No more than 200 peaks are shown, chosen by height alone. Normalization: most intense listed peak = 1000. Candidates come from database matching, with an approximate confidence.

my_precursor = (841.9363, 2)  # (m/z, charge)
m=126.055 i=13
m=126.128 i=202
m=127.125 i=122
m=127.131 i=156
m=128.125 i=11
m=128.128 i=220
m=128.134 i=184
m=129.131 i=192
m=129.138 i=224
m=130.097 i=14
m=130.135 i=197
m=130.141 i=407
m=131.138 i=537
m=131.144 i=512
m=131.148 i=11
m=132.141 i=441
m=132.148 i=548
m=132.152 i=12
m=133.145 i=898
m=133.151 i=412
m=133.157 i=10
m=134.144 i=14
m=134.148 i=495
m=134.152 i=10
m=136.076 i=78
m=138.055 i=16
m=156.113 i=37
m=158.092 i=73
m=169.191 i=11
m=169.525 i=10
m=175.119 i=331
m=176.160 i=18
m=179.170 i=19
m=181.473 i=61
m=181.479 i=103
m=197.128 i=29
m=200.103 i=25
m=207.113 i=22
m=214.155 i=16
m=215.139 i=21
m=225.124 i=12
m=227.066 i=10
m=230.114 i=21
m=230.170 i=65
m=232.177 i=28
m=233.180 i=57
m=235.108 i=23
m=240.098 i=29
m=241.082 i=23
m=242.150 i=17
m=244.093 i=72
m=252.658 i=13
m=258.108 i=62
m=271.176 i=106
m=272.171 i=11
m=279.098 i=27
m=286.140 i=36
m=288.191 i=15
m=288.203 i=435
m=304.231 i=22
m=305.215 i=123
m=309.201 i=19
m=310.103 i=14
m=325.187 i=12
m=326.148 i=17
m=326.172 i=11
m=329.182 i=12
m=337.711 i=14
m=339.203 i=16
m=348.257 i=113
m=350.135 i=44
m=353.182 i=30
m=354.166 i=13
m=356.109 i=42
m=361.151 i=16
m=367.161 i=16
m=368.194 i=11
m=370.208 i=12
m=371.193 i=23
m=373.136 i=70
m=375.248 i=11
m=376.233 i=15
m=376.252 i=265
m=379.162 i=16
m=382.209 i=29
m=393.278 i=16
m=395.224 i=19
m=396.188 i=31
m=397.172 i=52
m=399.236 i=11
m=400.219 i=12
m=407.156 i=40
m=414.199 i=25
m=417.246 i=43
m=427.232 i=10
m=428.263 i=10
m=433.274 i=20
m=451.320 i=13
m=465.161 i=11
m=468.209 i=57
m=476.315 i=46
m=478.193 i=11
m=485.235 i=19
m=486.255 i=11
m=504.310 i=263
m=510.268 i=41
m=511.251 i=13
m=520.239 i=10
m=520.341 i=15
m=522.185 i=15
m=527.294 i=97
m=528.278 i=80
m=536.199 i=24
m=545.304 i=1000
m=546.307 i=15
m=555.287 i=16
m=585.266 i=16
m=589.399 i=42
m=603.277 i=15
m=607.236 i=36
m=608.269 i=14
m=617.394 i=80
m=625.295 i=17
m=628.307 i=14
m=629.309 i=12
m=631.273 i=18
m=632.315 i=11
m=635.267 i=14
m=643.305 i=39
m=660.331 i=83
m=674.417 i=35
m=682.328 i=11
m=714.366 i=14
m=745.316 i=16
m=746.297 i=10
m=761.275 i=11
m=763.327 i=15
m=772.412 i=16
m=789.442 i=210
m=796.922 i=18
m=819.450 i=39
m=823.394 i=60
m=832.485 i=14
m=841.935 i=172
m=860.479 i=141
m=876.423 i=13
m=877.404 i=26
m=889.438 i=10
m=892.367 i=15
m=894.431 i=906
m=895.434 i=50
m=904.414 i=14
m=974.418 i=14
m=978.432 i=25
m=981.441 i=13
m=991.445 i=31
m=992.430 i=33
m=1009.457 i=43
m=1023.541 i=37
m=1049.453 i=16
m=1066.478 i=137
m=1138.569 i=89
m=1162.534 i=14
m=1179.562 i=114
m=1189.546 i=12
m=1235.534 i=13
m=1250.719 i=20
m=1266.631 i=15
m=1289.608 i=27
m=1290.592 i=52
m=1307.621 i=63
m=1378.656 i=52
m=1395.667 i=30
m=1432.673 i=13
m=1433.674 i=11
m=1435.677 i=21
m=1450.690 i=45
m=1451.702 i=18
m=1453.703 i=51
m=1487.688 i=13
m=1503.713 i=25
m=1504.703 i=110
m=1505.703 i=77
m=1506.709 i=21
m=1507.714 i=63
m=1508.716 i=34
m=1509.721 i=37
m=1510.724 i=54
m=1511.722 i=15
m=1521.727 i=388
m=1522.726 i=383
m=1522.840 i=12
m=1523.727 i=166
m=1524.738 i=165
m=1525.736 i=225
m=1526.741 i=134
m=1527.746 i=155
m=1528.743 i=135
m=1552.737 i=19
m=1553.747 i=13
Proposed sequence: [+304.2071]-AQLGDAYDQEIR
Est. probability: 99%
PTMs: a TMTpro tag on the N-terminus | Formula: C66[13C]7H116N18[15N]2O25 | Calculated mass: 1681.8596 Da | Precursor mass error: -0.9 ppm | Explained intensity: 75% | Observed mass: 1681.858 Da
Fragment ions:
mz,ion
545.304,y4
894.431,y7
133.145,tag reporter
132.148,tag reporter
131.138,tag reporter
131.144,tag reporter
134.148,tag reporter
132.141,tag reporter
288.203,y2
133.151,tag reporter
130.141,tag reporter
175.119,y1
376.252,b1
504.310,b2
129.138,tag reporter
128.128,tag reporter
789.442,b5
126.128,tag reporter
130.135,tag reporter
129.131,tag reporter
128.134,tag reporter
841.935,p++
127.131,tag reporter
860.479,b6
1066.478,y9
305.215,intact tag
127.125,tag reporter
1179.562,y10
348.257,a1
271.176,y2-NH3
527.294,y4-H2O
1138.569,b8
660.331,y5
617.394,b3
528.278,y4-NH3
136.076,imm. Y
158.092,y1-NH3
244.093,int DQ
373.136,int DQE
1307.621,y11
258.108,int QE
823.394,y6
1378.656,b10-NH3
1290.592,y11-NH3
895.434,y7 isotope
476.315,a2
350.135,int DAY
417.246,y3
1009.457,y8
589.399,a3
407.156,int YDQ
643.305,y5-NH3
1023.541,b7
286.140,int LGD
674.417,b4
992.430,y8-NH3
991.445,y8-H2O
353.182,int QEI-H2O
1395.667,b10
240.098,int QE-H2O
1289.608,y11-H2O
279.098,int YD
877.404,y7-NH3
414.199,int QLGD
536.199,int YDQE
371.193,int QEI
235.108,int AY
207.113,int AY-CO
230.114,int QE-CO
242.150,int QL
1049.453,y9-NH3
214.155,int QL-CO
772.412,b5-NH3
1266.631,b9
546.307,y4 isotope
134.144,tag reporter
832.485,a6
1162.534,y10-NH3
876.423,y7-H2O
400.219,y3-NH3
132.152,tag reporter
399.236,y3-H2O
478.193,int AYDQ
465.161,int DAYD
128.125,tag reporter
131.148,tag reporter
134.152,tag reporter
133.157,tag reporter

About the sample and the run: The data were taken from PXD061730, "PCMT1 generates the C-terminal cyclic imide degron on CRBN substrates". The study covers Homo sapiens and Mus musculus. The sample: run type: fraction series; material: hippocampus; tmt channels: wild type and Crbn knockout mice (4 each); fraction: 10. Proteolysis: trypsin. Fragmentation by HCD; spectra measured on Orbitrap Eclipse.